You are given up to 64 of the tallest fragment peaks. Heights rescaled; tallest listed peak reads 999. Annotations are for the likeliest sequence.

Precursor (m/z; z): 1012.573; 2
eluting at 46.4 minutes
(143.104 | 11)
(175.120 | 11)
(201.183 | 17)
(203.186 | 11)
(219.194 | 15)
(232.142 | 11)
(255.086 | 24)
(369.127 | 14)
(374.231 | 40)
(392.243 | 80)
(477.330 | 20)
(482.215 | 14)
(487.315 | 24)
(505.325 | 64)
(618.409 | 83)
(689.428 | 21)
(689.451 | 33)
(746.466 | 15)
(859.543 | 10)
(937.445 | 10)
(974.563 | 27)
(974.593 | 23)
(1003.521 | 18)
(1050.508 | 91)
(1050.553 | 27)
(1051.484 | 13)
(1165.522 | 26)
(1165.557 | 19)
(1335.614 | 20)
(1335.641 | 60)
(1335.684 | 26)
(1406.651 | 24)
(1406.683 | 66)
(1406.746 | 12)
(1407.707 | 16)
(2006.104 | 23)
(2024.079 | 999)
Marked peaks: {"y1 +R": 175.120, "y2 +G": 232.142, "y8": 937.445, "y9 +L": 1050.508, "y10 +D": 1165.557, "y12 +GL": 1335.641, "y13 +A": 1406.683, "b1 +[iTRAQ8plex]-S": 392.243, "b2 +I": 505.325, "b3 +L": 618.409, "b4 +A": 689.451, "b5 +G": 746.466, "b6 +L": 859.543, "b7 +D": 974.593, "b2-18": 487.315, "a2": 477.330, "precursor": 2024.079}
Call: [iTRAQ8plex]-SILAGLDLNC[Carbamidomethyl]GNFLGR
Probability correct: 99%
Molecular formula: C81[13C]7H146N25[15N]O26S
Intensity explained: 80%
Bonds covered: 10 of 15
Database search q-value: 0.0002
Neutral mass: 2023.131 Da
Order not fixed by the main ion series: N9-L14

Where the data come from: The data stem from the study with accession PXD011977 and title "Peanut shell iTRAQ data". The sample comes from Arachis hypogaea. Sample details: run type: fraction series; material: shell; extract: high-pH reversed-phase peptide fraction; itraq channels: mixed treatment conditions. Protease: trypsin. Recorded on TripleTOF 5600.